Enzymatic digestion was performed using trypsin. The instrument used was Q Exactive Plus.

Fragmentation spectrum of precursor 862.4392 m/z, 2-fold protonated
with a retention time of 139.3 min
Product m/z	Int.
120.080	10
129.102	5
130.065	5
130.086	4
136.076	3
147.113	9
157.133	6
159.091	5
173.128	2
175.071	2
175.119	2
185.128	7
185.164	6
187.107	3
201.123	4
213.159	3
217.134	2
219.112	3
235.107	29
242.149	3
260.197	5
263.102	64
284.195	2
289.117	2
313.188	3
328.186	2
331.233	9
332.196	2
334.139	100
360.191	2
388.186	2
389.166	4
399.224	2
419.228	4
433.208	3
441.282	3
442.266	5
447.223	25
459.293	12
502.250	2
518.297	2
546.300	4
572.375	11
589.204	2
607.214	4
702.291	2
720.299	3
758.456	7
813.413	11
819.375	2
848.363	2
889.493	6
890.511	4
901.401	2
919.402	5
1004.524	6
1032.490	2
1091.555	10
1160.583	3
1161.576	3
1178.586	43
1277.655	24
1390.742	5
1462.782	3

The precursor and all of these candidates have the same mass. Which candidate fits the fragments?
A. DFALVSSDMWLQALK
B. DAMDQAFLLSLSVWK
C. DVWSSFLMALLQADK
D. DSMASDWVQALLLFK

A; DFALVSSDMWLQALK.

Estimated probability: 0.99
Peaks accounted for: 120.080 (imm. F), 129.102 (y1-H2O), 130.086 (y1-NH3), 147.113 (y1), 157.133 (internal AL-CO), 159.091 (imm. W), 175.071 (internal SS), 185.128 (internal AL), 185.164 (internal LV-CO), 187.107 (internal VS), 213.159 (internal LV), 219.112 (internal FA), 235.107 (a2), 242.149 (internal LQ), 260.197 (y2), 263.102 (b2), 284.195 (internal ALV), 313.188 (internal LQA), 331.233 (y3), 332.196 (internal FAL), 334.139 (b3), 389.166 (internal VSSD), 419.228 (a4), 441.282 (y4-H2O), 442.266 (y4-NH3), 447.223 (b4), 459.293 (y4), 572.375 (y5), 758.456 (y6), 889.493 (y7), 1004.524 (y8), 1091.555 (y9), 1160.583 (y10-H2O), 1178.586 (y10), 1277.655 (y11), 1390.742 (y12)